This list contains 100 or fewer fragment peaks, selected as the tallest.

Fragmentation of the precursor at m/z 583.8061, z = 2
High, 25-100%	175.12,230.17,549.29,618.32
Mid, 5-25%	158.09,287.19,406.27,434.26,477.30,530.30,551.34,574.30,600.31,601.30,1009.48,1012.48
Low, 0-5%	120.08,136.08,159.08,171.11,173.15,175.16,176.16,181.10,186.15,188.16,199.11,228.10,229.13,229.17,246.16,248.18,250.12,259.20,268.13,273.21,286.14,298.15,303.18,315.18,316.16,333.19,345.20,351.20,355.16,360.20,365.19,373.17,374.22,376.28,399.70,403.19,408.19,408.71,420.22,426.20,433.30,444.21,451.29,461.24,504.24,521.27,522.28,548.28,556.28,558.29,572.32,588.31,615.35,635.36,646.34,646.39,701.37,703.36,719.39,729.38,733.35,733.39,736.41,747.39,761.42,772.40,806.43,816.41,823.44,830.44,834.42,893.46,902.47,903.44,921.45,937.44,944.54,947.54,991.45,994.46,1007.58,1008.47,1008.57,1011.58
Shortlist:
#1 [TMT6plex]-GFDPTSSAR (high, 99%)
Calculated mass: 1165.5930 Da; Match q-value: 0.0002; Specificity: one end was not made by the enzyme; Order taken from the database: none
Peak identities:
120.08: immonium F
158.09: y(1)-NH3
159.08: int(SA)
171.11: int(PT-CO)
175.12: y(1)
181.10: int(PT-H2O)
199.11: int(PT)
229.13: y(2)-NH3
230.17: tag ion
246.16: y(2)
259.20: a(1)
268.13: int(PTS-H2O)
286.14: int(PTS)
287.19: b(1)
315.18: y(3)-H2O
316.16: y(3)-NH3
333.19: y(3)
373.17: int(PTSS)
403.19: y(4)-NH3
406.27: a(2)
420.22: y(4)
434.26: b(2)
444.21: int(PTSSA)
504.24: y(5)-NH3
521.27: y(5)
549.29: b(3)
600.31: y(6)-H2O
601.30: y(6)-NH3
618.32: y(6)
646.34: b(4)
719.39: a(5)
729.38: b(5)-H2O
733.35: y(7)
747.39: b(5)
806.43: a(6)
816.41: b(6)-H2O
834.42: b(6)
893.46: a(7)
903.44: b(7)-H2O
921.45: b(7)

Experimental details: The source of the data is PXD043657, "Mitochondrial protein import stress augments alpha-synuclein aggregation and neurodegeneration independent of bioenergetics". The material is from Mus musculus. Recorded for this sample: material: spinal cord, Triton X-100 insoluble fraction; extract: 0.5% Triton X-100 insoluble fraction. Cleavage enzyme: trypsin. Measured on Orbitrap Fusion Lumos.